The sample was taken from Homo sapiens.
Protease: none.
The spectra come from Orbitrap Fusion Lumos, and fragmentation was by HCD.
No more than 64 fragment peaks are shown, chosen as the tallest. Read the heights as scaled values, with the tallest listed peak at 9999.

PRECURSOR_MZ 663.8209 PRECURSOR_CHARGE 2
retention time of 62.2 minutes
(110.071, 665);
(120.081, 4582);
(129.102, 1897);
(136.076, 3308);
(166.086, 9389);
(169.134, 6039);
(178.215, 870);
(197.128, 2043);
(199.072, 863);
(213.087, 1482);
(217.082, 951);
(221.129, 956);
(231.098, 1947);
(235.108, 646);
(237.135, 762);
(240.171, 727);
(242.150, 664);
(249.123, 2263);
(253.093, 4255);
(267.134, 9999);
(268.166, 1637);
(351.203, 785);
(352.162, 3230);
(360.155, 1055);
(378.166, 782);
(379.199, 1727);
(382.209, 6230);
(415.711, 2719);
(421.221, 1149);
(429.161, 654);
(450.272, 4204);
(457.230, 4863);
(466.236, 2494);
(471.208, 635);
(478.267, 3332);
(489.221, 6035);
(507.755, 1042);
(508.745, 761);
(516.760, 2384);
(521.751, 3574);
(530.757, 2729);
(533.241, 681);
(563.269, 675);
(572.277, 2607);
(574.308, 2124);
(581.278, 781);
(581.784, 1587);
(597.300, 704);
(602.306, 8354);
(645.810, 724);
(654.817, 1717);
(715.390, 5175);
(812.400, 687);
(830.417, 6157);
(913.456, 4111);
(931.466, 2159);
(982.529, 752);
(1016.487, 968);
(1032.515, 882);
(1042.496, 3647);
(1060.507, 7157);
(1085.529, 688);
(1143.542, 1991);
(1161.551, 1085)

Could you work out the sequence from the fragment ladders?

The precursor sits at m/z 663.8209 with charge 2+, so the neutral mass is 1325.627 Da.

The b series goes from the N-terminus, and its starting value is a proton (1.007):
b2 253.093: +252.086 = possibly D + H (order not shown)
b3 352.162: +99.069 = V
b4 489.221: +137.059 = H
b5 602.306: +113.085 = L/I
b6 715.390: +113.084 = L/I
b7 830.417: +115.027 = D
b8 931.466: +101.049 = T
b9 1060.507: +129.041 = E
b10 1161.551: +101.044 = T
Subtract the last b ion from the whole peptide (MH+, less water): 147.07 = F

From these steps alone: <gap 252.086>VHLLDTETF. L stands for leucine or isoleucine, which have the same mass.

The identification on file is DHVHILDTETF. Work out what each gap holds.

252.086 Da is DH, whose residues add up to 252.086.
Calculated mass 1325.625 Da; observed 1325.627 Da.

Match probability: 99%
Annotation: 110.071 is immonium H; 120.081 is immonium F; 166.086 is y1; 199.072 is int(DT-H2O); 213.087 is int(TE-H2O); 217.082 is int(DT); 231.098 is int(TE); 237.135 is int(HV); 249.123 is y2-H2O; 253.093 is b2; 267.134 is y2; 352.162 is b3; 378.166 is y3-H2O; 415.711 is b7 2+; 457.230 is b8-H2O 2+; 466.236 is b8 2+; 471.208 is b4-H2O; 489.221 is b4; 521.751 is b9-H2O 2+; 530.757 is b9 2+; 572.277 is b10-H2O 2+; 574.308 is a5; 581.278 is b10 2+; 597.300 is y10-H2O 2+; 602.306 is b5; 654.817 is precursor-H2O 2+; 715.390 is b6; 812.400 is b7-H2O; 830.417 is b7; 913.456 is b8-H2O; 931.466 is b8; 1032.515 is a9; 1042.496 is b9-H2O; 1060.507 is b9; 1143.542 is b10-H2O; 1161.551 is b10